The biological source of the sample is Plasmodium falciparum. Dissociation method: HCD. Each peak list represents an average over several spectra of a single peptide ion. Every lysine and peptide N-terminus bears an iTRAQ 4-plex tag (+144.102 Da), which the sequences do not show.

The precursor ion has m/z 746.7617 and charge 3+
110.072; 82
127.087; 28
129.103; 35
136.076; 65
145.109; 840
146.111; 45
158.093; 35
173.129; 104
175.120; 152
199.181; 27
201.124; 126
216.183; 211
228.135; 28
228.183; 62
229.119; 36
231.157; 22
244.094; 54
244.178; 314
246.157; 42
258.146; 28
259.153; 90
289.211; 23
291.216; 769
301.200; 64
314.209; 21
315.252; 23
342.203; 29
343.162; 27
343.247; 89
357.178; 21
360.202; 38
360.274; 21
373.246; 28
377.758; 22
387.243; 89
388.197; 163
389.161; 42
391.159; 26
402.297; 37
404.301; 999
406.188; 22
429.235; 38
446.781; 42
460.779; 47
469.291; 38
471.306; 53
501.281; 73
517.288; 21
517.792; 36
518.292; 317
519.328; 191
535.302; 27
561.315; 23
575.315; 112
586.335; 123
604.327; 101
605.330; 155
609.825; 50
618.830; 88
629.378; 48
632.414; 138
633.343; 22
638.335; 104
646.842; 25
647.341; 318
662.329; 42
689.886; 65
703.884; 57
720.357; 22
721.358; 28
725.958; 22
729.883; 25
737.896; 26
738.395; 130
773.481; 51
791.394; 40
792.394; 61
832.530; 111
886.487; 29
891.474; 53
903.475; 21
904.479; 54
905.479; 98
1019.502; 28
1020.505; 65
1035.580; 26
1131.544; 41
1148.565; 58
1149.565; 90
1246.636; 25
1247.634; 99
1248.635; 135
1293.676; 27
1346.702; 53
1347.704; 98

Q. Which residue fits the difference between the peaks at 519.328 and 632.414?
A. With a residue mass of 113.084, leucine or isoleucine (L/I) matches the gap of 113.086.

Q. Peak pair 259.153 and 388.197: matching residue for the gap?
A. Here the gap is 129.044, a match for glutamate (E) with its residue mass of 129.043.

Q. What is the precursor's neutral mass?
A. It is 2237.263 Da, since (m/z − 1.00728) × 3 gives that value.

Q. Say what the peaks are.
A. intact tag (145.109), y1(2+) (146.111), internal IS-CO (173.129), internal IS (201.124), internal LD (229.119), a1 (231.157), internal SGI (258.146), b1 (259.153), y1 (291.216), internal ISL (314.209), internal LLD (342.203), a2 (360.202), b4(2+) (387.243), b2 (388.197), y2 (404.301), internal SLLD (429.235), b5(2+) (460.779), b3 (501.281), b6(2+) (518.292), y3 (519.328), internal KFD (535.302), b7(2+) (575.315), b8-H2O(2+) (609.825), b8(2+) (618.830), y4 (632.414), b9-H2O(2+) (638.335), b9(2+) (647.341), b10(2+) (703.884), b11-H2O(2+) (738.395), b4 (773.481), y6 (832.530), b6 (1035.580), b9 (1293.676)

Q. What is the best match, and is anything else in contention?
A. NEIKFDNSGISLLDIK (99%)

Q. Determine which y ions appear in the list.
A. y1, y2, y3, y4 and y6.

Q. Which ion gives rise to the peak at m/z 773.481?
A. The peak at m/z 773.481 is the ion b4, which here means the first 4 residues (NEIK), charge 1+.